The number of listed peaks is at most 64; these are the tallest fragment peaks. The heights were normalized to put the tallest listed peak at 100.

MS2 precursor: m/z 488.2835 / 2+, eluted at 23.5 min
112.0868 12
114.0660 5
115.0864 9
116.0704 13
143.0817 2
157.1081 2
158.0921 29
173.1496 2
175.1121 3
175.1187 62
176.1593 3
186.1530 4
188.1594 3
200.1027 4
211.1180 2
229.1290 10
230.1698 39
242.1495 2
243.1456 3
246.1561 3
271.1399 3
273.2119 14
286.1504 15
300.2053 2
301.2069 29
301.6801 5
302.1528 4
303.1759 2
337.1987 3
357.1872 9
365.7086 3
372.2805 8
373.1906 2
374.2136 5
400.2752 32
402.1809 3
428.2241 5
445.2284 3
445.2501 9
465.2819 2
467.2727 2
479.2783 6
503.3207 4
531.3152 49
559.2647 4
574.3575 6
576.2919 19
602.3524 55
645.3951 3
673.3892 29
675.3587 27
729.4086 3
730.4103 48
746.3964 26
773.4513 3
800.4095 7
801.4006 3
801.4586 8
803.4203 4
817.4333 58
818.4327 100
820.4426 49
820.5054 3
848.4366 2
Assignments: y1 = 175.1187, b4 = 602.3524, b3 = 531.3152, b6 = 730.4103, intact tag = 230.1698, b2 = 400.2752, y1-NH3 = 158.0921, b1 = 301.2069, b5 = 673.3892, y7 = 675.3587, y6 = 576.2919, y3-NH3 = 286.1504, a1 = 273.2119, imm(R-NH3) = 112.0868, y2-NH3 = 229.1290, internal-AA-CO = 115.0864, y4-NH3 = 357.1872, y5 = 445.2501, a2 = 372.2805, p-H2O^2 = 479.2783, a4 = 574.3575, y5-NH3 = 428.2241, y4 = 374.2136, y6-NH3 = 559.2647, a3 = 503.3207, internal-VMA = 302.1528, internal-AAG = 200.1027, internal-AAGA = 271.1399, a5 = 645.3951, y2 = 246.1561, y1-H2O = 157.1081, internal-VMAA = 373.1906, internal-AA = 143.0817, y3 = 303.1759
Possible identities:
  (tmt)-AVMAAGAR	99%
Modified residues: a TMT 6/10/11-plex tag on the N-terminus; Elemental formula: C38[13C]4H75N12[15N]O11S; Calculated mass: 974.5534 Da; Error: -1.0 ppm; Share of listed intensity explained: 63%; Bond coverage: 7 of 7; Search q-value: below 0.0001; From protein: Sarcosine dehydrogenase, mitochondrial (Sardh, Q99LB7); Position in protein: 751-758; Observed mass: 974.552 Da

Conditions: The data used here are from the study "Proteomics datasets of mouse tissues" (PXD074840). Species: Mus musculus. Experimental condition: strain: C57BL/6N; sex: male and female mixed in TMT set. Enzyme: trypsin. Spectra were recorded on Orbitrap Exploris 240 using HCD fragmentation.